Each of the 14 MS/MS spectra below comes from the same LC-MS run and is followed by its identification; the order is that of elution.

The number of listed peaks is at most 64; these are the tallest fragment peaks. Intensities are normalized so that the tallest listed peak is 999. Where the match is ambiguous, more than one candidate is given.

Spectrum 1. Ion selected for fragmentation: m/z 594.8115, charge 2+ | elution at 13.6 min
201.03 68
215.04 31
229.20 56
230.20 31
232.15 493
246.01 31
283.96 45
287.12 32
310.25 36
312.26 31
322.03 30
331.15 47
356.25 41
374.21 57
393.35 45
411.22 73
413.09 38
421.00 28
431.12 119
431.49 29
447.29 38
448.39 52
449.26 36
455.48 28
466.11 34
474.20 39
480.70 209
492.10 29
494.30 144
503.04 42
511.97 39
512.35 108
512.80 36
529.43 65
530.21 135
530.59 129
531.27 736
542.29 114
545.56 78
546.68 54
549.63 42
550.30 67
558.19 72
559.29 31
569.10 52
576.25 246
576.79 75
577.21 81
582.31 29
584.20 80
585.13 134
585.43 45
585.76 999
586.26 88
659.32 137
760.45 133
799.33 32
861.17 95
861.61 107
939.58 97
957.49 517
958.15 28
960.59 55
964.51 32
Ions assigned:
232.15 → y2
531.27 → y5
659.32 → y6
760.45 → y7
861.61 → y8
431.12 → y8²⁺
960.59 → y9
480.70 → y9²⁺
530.59 → y10²⁺
229.20 → b2
530.21 → b5
957.49 → b9
310.25 → b3-H2O
411.22 → b4-H2O
512.35 → b5-H2O
939.58 → b9-H2O
201.03 → a2
585.76 → precursor-H2O²⁺
Assignment: EVVTTKPSDGR
Confidence: 99%

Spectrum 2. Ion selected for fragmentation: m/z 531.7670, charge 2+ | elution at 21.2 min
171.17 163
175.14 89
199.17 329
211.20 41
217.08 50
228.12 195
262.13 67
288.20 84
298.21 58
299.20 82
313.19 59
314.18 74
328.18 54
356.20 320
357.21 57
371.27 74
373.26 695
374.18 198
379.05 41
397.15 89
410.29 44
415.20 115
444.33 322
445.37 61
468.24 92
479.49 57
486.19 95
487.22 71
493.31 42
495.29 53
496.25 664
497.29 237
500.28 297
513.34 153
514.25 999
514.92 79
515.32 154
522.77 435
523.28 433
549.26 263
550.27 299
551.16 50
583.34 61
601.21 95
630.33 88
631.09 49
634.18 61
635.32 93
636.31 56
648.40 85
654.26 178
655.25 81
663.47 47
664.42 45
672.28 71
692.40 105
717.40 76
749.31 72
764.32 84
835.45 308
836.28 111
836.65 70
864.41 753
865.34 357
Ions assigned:
262.13 → y2
549.26 → y5
648.40 → y6
749.31 → y7
864.41 → y8
199.17 → b2
314.18 → b3
415.20 → b4
514.25 → b5
672.28 → b7
630.33 → y6-H2O
397.15 → b4-H2O
496.25 → b5-H2O
654.26 → b7-H2O
171.17 → a2
522.77 → precursor-H2O²⁺
497.29 → b5-H2O+i
655.25 → b7-H2O+i
865.34 → y8+i
Assignment: VVDTVGTEDK
Confidence: 99%

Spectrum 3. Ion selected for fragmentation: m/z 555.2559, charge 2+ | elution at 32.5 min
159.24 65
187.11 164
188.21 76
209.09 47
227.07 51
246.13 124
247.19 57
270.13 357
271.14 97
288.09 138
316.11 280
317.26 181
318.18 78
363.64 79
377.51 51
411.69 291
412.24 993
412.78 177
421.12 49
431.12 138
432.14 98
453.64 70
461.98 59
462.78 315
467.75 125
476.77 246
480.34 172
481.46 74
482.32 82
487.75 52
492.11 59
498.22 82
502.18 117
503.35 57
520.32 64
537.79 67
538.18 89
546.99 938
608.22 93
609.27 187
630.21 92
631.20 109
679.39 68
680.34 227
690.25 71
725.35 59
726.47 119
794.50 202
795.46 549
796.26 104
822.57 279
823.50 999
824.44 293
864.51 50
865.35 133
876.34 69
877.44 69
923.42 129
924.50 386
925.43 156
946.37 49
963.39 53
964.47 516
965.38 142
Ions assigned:
246.13 → y2
317.26 → y3
480.34 → y4
679.39 → y6
794.50 → y7
923.42 → y8
187.11 → b2
316.11 → b3
431.12 → b4
502.18 → b5
630.21 → b6
864.51 → b8
963.39 → b9
946.37 → b9-NH3
159.24 → a2
288.09 → a3
481.46 → y4+i
Assignment: DAEDAQYAVK
Confidence: 99%

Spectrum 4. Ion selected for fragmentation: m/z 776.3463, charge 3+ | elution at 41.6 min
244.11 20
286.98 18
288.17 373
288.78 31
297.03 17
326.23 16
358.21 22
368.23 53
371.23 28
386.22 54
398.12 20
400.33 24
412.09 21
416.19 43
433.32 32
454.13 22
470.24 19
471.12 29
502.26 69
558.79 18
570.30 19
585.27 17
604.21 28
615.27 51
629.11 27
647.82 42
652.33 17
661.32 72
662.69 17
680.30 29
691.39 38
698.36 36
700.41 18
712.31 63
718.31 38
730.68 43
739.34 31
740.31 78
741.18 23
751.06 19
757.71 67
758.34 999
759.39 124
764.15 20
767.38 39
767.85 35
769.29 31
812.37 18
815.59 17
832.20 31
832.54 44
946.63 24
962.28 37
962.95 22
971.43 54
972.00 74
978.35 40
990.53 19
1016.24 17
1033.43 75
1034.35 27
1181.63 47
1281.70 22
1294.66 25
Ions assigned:
604.21 → y6
661.32 → y7
718.31 → y8
832.54 → y10
971.43 → y21²⁺
386.22 → b5
698.36 → b8
769.29 → b9
1181.63 → b13
1294.66 → b14
647.82 → b14²⁺
691.39 → b15²⁺
400.33 → y4-H2O
758.34 → y9-NH3
368.23 → b5-H2O
680.30 → b8-H2O
759.39 → y9-NH3+i
Assignment: EGGAAPSQAPEGEISNGGGGGESSPK
Confidence: 90%

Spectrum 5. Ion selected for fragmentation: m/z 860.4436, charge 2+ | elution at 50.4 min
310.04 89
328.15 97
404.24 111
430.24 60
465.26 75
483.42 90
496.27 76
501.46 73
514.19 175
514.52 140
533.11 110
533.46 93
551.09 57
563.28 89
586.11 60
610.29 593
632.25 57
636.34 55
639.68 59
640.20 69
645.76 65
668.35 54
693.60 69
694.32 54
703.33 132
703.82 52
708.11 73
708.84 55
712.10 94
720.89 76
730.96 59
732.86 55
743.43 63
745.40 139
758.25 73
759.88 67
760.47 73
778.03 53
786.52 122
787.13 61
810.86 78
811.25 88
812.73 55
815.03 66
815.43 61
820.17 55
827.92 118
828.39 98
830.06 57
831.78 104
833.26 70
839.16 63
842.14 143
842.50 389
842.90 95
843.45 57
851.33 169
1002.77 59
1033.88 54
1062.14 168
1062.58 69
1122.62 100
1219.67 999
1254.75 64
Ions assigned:
760.47 → y8
1122.62 → y12
1219.67 → y13
610.29 → y13²⁺
430.24 → b5
501.46 → b6
743.43 → y8-NH3
483.42 → b6-H2O
851.33 → precursor-H2O²⁺
Assignment: AGSITAPPPPASPSEAAAK
Confidence: 90%

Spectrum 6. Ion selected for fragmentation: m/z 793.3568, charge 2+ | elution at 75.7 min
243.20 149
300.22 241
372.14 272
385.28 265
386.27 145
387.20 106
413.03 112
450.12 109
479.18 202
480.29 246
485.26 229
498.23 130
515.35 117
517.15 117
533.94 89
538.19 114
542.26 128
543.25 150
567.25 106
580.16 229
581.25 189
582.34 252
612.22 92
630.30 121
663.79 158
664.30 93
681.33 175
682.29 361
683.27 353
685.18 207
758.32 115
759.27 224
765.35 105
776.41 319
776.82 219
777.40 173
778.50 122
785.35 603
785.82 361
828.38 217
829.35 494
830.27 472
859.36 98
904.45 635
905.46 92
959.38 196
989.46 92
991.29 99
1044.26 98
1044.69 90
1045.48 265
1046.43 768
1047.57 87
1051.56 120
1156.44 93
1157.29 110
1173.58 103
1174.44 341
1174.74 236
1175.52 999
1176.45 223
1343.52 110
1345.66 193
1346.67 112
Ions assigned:
479.18 → y4
580.16 → y5
681.33 → y6
828.38 → y7
1044.26 → y9
1173.58 → y10
1343.52 → y12
243.20 → b2
300.22 → b3
413.03 → b4
542.26 → b5
758.32 → b7
664.30 → y6-NH3
1156.44 → y10-NH3
385.28 → a4
785.35 → precursor-NH3²⁺
Assignment: LEGIESEFTTC[+57.0215]SGR
Confidence: 99%

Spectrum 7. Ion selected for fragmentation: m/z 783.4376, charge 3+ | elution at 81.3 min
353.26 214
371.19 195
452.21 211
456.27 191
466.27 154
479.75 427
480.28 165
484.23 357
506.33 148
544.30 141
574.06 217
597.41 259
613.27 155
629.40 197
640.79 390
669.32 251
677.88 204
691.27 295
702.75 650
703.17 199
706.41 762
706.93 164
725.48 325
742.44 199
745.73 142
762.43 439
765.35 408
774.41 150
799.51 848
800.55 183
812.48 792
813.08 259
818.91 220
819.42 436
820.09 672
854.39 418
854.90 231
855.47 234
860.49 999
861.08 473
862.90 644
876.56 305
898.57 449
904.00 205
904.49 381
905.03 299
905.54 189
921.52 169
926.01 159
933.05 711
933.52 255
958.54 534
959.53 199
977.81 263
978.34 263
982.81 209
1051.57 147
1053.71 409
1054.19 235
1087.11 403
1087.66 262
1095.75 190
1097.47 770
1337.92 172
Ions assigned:
629.40 → y5
742.44 → y6
799.51 → y7
898.57 → y8
506.33 → y9²⁺
613.27 → y11²⁺
677.88 → y12²⁺
812.48 → y15²⁺
876.56 → y16²⁺
933.05 → y17²⁺
1053.71 → y20²⁺
371.19 → b4
484.23 → b5
597.41 → b6
725.48 → b7
860.49 → b17²⁺
353.26 → b4-H2O
466.27 → b5-H2O
456.27 → y4-NH3 or a5
800.55 → y7+i
Assignment: IEAGIIKPGDEVDIVGIRPTQK
Confidence: 99%

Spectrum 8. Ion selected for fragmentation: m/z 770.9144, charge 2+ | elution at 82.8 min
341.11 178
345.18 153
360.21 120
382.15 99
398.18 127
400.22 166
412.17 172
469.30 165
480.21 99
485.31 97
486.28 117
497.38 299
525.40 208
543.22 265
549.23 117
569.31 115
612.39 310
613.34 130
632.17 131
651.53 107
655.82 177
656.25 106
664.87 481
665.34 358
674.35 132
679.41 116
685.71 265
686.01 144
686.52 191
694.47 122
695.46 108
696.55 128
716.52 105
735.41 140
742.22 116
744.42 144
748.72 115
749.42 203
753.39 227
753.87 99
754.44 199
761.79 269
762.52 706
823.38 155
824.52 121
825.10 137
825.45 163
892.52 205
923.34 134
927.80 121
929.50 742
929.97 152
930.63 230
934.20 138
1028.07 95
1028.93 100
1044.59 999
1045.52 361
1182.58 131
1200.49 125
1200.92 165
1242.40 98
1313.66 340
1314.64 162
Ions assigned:
345.18 → y3
674.35 → y6
929.50 → y9
1044.59 → y10
664.87 → y13²⁺
398.18 → b4
497.38 → b5
612.39 → b6
469.30 → a5
613.34 → b6+i
1045.52 → y10+i
Assignment: LVQGVDPSASELLGR
Confidence: 99%

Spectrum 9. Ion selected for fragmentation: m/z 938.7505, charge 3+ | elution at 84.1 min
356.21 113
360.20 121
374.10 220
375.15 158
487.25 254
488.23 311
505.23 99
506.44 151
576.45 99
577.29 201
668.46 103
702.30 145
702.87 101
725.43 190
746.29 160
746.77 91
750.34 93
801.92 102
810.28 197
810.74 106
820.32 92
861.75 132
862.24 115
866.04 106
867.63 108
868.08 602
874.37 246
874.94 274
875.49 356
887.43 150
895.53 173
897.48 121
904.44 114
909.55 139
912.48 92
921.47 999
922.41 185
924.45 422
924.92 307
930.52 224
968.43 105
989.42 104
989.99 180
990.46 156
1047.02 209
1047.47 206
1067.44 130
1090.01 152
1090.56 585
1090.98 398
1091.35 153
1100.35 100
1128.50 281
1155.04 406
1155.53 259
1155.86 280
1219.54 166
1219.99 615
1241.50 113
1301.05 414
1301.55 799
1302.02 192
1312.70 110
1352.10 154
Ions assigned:
702.30 → y13²⁺
746.29 → y14²⁺
810.28 → y15²⁺
874.37 → y16²⁺
989.42 → y18²⁺
1090.01 → y20²⁺
1301.05 → y23²⁺
867.63 → y23³⁺
968.43 → b8
1067.44 → b9
487.25 → y4-NH3
360.20 → b3-H2O
820.32 → b7-NH3
Assignment: ITYEESNMVEQSGTDEGFVHGTLDR
Confidence: 90%

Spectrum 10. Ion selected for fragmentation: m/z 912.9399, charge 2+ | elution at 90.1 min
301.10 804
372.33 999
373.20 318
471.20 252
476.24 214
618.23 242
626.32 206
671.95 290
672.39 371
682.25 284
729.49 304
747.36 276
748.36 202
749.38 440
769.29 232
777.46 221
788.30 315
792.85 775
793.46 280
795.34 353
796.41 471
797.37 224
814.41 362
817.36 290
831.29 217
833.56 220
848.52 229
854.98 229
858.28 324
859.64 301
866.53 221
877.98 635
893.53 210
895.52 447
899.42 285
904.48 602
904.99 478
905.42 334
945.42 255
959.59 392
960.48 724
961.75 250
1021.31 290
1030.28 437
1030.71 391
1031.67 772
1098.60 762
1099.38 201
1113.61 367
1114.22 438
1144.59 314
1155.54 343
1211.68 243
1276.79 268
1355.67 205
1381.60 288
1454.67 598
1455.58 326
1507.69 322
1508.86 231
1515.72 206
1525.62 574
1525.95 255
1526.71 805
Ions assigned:
301.10 → y3
372.33 → y4
471.20 → y5
858.28 → y9
959.59 → y10
1030.28 → y11
682.25 → b5
795.34 → b6
866.53 → b7
777.46 → b6-H2O
848.52 → b7-H2O
373.20 → y4+i
Assignment: YM[+15.9949]EELIATANAMVAPGK
Confidence: 99%

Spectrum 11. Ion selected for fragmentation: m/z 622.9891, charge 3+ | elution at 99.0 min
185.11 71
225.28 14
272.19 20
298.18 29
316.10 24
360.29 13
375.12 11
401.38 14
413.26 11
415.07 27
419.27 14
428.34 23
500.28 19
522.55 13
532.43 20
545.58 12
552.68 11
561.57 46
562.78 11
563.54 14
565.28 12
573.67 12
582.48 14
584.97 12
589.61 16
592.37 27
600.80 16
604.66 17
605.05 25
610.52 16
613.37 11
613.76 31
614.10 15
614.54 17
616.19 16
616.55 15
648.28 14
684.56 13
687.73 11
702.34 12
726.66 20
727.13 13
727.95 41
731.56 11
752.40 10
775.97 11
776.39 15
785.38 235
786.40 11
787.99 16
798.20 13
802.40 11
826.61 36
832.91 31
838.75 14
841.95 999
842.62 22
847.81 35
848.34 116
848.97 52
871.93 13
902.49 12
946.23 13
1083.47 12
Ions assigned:
727.95 → y13²⁺
841.95 → y15²⁺
185.11 → b2
298.18 → b3
415.07 → y3-NH3
832.91 → y15-H2O²⁺
785.38 → y14²⁺ or y7-NH3
Assignment: AILDSMGLTYADALEKR
Confidence: 99%

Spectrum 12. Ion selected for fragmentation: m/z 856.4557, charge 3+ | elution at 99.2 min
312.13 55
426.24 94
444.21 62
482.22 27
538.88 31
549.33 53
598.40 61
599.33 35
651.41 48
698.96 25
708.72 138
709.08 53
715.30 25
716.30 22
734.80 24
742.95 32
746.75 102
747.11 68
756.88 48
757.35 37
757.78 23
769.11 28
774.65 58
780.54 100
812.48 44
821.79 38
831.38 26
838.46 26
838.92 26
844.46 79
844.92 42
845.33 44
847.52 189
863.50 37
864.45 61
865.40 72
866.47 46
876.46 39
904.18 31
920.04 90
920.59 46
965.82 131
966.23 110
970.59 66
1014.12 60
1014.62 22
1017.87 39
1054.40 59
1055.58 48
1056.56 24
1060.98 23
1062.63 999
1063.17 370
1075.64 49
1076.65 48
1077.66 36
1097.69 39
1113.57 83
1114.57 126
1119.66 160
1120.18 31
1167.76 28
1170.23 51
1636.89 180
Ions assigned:
1097.69 → y9
549.33 → y9²⁺
698.96 → y12²⁺
876.46 → y15²⁺
920.04 → y16²⁺
970.59 → y17²⁺
1014.12 → y18²⁺
1062.63 → y19²⁺
708.72 → y19³⁺
1119.66 → y20²⁺
1170.23 → y21²⁺
780.54 → y21³⁺
444.21 → b4
312.13 → b3-H2O
426.24 → b4-H2O
746.75 → y20³⁺ or y13-H2O²⁺
Assignment: DLTNPSTSQNIEGLPLTQLELKR
Confidence: 90%

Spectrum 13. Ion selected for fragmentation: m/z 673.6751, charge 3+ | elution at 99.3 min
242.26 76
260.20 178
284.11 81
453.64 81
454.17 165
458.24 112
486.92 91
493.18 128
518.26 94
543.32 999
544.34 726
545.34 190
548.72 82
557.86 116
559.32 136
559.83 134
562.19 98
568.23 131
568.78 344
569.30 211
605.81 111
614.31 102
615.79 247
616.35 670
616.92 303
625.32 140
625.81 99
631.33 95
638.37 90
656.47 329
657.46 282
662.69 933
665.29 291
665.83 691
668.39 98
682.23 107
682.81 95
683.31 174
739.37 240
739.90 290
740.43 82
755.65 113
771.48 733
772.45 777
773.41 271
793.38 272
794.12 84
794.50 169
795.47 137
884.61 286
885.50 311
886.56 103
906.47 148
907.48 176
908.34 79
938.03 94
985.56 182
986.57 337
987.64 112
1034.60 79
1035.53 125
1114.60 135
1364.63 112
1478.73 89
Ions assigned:
260.20 → y2
543.32 → y5
656.47 → y6
771.48 → y7
884.61 → y8
985.56 → y9
614.31 → y11²⁺
493.18 → b4
665.29 → b6
793.38 → b7
906.47 → b8
1034.60 → b9
568.23 → b10²⁺
682.23 → b12²⁺
242.26 → y2-H2O
638.37 → y6-H2O
559.32 → b10-H2O²⁺
615.79 → b11-H2O²⁺
Assignment: C[+57.0215]GQFTAQIQTLDIPGEIK
Confidence: 99%

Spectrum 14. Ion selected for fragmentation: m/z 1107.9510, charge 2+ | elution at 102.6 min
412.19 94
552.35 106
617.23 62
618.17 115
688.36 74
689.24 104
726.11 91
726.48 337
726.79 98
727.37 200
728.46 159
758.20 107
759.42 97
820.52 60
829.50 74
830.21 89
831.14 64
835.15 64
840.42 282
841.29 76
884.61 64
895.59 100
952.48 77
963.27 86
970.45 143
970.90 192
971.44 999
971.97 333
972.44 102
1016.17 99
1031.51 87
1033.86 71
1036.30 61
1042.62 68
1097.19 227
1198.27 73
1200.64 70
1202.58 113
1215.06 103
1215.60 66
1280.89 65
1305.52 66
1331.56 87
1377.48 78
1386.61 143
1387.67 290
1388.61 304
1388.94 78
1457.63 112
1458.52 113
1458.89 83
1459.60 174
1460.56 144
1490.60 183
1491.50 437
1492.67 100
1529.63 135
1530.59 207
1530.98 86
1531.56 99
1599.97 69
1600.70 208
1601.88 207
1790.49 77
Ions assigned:
726.48 → y6
840.42 → y7
1200.64 → y10
1386.61 → y12
1457.63 → y13
970.90 → y18²⁺
758.20 → b7
829.50 → b8
884.61 → y16-H2O²⁺
412.19 → b4-H2O
841.29 → y7+i
1458.52 → y13+i
Assignment: DC[+57.0215]PGWAAAGEC[+57.0215]EANPGFMFK
Confidence: 90%

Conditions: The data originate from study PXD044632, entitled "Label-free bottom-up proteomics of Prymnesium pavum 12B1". The sample was obtained from Prymnesium parvum. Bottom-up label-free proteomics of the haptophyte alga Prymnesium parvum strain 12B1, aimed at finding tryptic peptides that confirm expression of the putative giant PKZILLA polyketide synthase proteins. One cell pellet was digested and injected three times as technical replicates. Conditions of this sample: strain: 12B1; material: lyophilized cell pellet; extract: tryptic peptides (urea/SDS lysate). The protease here was trypsin. The instrument in this experiment was Orbitrap Fusion; ions were fragmented by CID. Fragment m/z values are accurate only to about 0.5.